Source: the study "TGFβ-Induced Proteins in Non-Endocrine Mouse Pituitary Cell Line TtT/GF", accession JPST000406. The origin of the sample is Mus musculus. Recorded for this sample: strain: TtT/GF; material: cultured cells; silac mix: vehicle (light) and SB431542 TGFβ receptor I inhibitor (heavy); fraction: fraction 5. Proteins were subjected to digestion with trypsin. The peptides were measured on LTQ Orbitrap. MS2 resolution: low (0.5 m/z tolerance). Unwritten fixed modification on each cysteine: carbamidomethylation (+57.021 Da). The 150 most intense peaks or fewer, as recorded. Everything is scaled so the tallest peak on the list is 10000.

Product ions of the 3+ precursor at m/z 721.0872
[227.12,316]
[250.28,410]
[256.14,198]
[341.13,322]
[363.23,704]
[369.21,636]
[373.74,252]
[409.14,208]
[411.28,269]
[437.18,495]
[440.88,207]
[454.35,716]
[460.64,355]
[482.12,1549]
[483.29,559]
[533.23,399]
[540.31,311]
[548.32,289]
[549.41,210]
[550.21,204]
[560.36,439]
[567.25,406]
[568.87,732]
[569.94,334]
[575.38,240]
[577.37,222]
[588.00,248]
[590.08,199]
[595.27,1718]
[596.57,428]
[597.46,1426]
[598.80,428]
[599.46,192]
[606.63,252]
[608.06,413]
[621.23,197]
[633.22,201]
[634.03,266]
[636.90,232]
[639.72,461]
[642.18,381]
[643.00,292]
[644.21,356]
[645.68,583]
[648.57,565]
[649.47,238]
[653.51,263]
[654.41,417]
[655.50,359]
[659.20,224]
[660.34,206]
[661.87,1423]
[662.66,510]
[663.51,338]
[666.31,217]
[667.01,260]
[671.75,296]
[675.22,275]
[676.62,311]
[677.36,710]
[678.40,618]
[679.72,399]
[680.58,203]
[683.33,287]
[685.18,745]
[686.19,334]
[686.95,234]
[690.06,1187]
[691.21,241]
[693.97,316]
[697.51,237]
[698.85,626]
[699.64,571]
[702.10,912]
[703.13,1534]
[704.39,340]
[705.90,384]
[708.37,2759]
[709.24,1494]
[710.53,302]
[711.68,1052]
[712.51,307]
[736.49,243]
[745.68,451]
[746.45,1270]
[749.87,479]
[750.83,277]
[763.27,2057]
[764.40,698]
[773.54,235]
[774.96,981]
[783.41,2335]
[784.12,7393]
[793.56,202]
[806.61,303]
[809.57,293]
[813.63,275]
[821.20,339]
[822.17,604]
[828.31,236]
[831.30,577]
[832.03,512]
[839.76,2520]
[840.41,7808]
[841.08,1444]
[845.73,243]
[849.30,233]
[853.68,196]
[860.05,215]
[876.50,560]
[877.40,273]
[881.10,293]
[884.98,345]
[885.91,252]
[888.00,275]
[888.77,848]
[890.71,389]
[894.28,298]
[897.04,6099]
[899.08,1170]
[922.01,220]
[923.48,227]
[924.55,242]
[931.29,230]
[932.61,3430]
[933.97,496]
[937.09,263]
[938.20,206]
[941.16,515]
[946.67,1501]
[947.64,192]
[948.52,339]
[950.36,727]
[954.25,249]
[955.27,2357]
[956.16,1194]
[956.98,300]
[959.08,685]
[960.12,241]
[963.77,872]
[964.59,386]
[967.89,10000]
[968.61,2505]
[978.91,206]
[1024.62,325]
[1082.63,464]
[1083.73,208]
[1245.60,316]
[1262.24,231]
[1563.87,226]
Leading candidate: LLAALLEDEGGNGR(+6.02)PLLQAAK(+6.02)
Match confidence: 0.99
PTMs: a heavy SILAC label on R14 and a heavy SILAC label on K21; Chemical formula: C82[13C]12H161N27O30; Source protein: Talin-1 (Tln1, P26039); Protein positions: 593-613; Observed mass: 2160.240 Da; Order taken from the database: E7-D8, N12-R14, P15-K21
Identified fragments: 227.12 b2, 369.21 b4, 482.12 b5, 483.29 b5 iso1, 595.27 b6, 597.46 y12(2+), 661.87 y13(2+), 708.37 b14(2+), 746.45 y7, 774.96 y15-H2O(2+), 784.12 y15(2+), 840.41 y16(2+), 897.04 y17(2+), 932.61 y18(2+), 967.89 y19(2+), 1082.63 b11, 1083.73 b11 iso1